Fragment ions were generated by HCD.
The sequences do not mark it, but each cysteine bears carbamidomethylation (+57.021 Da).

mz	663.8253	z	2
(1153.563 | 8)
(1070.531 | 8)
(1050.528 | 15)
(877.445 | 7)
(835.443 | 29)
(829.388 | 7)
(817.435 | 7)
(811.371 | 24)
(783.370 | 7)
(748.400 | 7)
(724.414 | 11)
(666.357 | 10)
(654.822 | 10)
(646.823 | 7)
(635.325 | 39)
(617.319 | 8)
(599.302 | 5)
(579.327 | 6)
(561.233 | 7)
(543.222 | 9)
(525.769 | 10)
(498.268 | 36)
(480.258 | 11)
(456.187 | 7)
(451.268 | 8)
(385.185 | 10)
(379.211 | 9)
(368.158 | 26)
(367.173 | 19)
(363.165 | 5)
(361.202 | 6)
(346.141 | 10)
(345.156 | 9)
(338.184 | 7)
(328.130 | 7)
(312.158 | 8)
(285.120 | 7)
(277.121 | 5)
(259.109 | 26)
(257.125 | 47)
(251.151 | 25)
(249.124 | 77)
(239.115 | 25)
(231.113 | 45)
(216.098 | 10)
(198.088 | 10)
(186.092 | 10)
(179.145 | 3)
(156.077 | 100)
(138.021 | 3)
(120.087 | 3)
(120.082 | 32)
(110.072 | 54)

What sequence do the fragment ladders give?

The neutral mass is 1325.636 Da for the 2+ precursor at m/z 663.8253.

y ions: C-terminus first, starting mass water plus a proton (19.018):
y1 156.077: +137.059 = H
y2 257.125: +101.048 = T
y3 385.185: +128.060 = Q
y4 498.268: +113.083 = L/I
y5 635.325: +137.057 = H
y6 748.400: +113.075 = L/I
y7 835.443: +87.043 = S
y9 1050.528: +215.085 = maybe N + T, or Q + S; order not shown
MH+ exceeds the last y ion by 276.12, corresponding to maybe E + F; order not shown

Here is the b series, read from the N-terminus and starting from a proton (1.007):
b2 277.121: +276.114 = maybe E + F; order not shown
b ion 829.388: +552.267 = a gap, not read here
b ion 1070.531: +241.143 = maybe L/I + Q; order not shown
Last b ion to MH+ minus water: 238.10 = maybe H + T; order not shown

Result: (276.114 Da)(215.085 Da)SLHLQTH, incomplete where a mass is shown. L is written for L/I.

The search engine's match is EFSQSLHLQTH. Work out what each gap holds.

276.114 = EF (calculated 276.111)
215.085 = SQ (calculated 215.091)
The peptide's calculated mass is 1325.636 Da.

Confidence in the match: confident, 99%
What each peak is: imm(H) at 110.072, imm(F) at 120.082, y1 at 156.077, int. SQ-H2O at 198.088, int. SQ at 216.098, y2-H2O at 239.115, a2 at 249.124, int. LH at 251.151, y2 at 257.125, b2-H2O at 259.109, b2 at 277.121, int. SLH at 338.184, int. FSQ-H2O at 345.156, b3-H2O at 346.141, int. FSQ at 363.165, y3-H2O at 367.173, y3-NH3 at 368.158, int. HLQ at 379.211, y3 at 385.185, int. SLHL at 451.268, y4-H2O at 480.258, y4 at 498.268, y9^2+ at 525.769, b5-H2O at 561.233, y10^2+ at 599.302, y5-H2O at 617.319, y5 at 635.325, prec-H2O^2+ at 654.822, y6 at 748.400, b7-H2O at 811.371, y7-H2O at 817.435, b7 at 829.388, y7 at 835.443, y9 at 1050.528, b9 at 1070.531, b10-H2O at 1153.563